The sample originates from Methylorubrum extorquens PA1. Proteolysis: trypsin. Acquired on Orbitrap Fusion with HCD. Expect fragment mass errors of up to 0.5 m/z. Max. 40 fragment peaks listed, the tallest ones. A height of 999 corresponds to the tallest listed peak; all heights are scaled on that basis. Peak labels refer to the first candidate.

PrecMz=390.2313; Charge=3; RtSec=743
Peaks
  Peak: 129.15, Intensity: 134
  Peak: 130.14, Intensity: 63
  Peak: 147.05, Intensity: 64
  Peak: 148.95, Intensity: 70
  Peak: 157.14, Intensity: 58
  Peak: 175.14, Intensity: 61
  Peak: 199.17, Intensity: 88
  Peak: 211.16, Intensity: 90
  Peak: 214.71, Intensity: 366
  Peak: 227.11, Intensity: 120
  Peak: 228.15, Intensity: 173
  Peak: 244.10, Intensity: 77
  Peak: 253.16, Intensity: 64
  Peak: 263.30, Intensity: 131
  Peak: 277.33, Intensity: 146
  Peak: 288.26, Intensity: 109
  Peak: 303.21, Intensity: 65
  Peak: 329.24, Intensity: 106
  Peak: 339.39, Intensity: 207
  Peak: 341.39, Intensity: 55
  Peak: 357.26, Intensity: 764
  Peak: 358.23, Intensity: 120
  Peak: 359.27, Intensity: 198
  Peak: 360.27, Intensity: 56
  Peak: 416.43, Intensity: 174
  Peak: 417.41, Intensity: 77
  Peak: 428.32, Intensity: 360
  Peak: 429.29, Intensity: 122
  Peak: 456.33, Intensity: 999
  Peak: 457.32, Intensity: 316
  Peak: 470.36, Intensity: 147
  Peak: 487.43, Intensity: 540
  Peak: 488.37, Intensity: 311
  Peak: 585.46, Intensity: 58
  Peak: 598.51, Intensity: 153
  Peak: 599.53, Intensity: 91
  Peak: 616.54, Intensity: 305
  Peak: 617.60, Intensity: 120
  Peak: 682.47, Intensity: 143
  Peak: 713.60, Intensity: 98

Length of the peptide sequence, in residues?
10 residues.

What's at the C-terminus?
K, that is, lysine.

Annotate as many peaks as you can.
303.21	y2 +RK
416.43	y3 +I
487.43	y4 +A
616.54	y5 +E
713.60	y6 +P
228.15	b2 +AR
357.26	b3 +E
456.33	b4 +V
277.33	b5(2+) +P
682.47	b6 +E
129.15	y1-H2O
470.36	y4-NH3
598.51	y5-H2O
211.16	b2-NH3
329.24	a3
428.32	a4
358.23	b3 13C
457.32	b4 13C
617.60	y5 13C

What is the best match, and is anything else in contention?
AREVPEAIRK
ID confidence: secure
Alternatives: nothing close

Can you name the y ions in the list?
y2, y3, y4, y5 and y6.

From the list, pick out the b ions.
b2, b3, b4, b5 and b6.

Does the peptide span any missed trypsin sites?
After R2 and R9; 2 in total.

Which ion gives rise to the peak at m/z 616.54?
m/z 616.54, ion y5, the last 5 residues (EAIRK), charge 1+.